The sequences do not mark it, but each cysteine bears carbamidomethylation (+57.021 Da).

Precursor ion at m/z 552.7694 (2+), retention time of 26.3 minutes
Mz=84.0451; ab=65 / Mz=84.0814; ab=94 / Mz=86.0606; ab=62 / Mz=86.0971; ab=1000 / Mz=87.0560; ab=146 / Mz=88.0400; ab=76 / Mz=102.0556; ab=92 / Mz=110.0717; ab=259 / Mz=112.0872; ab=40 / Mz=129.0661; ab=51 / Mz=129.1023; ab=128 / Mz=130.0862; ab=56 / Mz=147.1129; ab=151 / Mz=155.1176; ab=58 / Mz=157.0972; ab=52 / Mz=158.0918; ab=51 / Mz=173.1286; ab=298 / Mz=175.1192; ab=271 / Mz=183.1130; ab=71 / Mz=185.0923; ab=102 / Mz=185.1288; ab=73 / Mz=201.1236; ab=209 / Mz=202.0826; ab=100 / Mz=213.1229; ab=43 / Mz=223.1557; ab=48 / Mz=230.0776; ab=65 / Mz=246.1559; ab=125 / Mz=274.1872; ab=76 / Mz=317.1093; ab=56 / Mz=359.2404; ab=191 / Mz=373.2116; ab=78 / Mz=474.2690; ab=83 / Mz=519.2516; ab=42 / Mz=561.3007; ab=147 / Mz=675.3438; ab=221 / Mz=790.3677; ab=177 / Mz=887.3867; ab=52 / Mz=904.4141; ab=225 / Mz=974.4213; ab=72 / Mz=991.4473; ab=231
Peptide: LSNDNSDLAR (0.99)
Mods: none; Elemental formula: C43H73N15O19; Calculated mass: 1103.5207 Da; Precursor error: +3.2 ppm; Share of listed intensity explained: 73%; Bonds covered: 9 of 9; Protein match: Myosin-1 (myo-1, P02567); Species: Caenorhabditis elegans; Residues whose order the peaks leave open: none
Matched peaks:
86.0971,immonium L/I
87.0560,immonium N
88.0400,immonium D
112.0872,immonium R-NH3
158.0918,y1-NH3
173.1286,a2
175.1192,y1
183.1130,b2-H2O
185.1288,int. LA
201.1236,b2
202.0826,int. SN
230.0776,int. ND
246.1559,y2
317.1093,int. SND
359.2404,y3
474.2690,y4
561.3007,y5
675.3438,y6
790.3677,y7
887.3867,y8-NH3
904.4141,y8
974.4213,y9-NH3
991.4473,y9

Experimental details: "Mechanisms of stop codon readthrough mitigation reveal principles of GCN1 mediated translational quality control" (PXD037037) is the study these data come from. The study's record names Caenorhabditis elegans and Homo sapiens. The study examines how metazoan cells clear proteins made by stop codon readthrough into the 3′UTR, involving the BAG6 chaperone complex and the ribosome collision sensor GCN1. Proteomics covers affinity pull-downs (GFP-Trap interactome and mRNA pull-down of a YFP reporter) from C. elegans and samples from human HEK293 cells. Cleavage enzyme: trypsin. Run on Q Exactive HF, fragmented with HCD.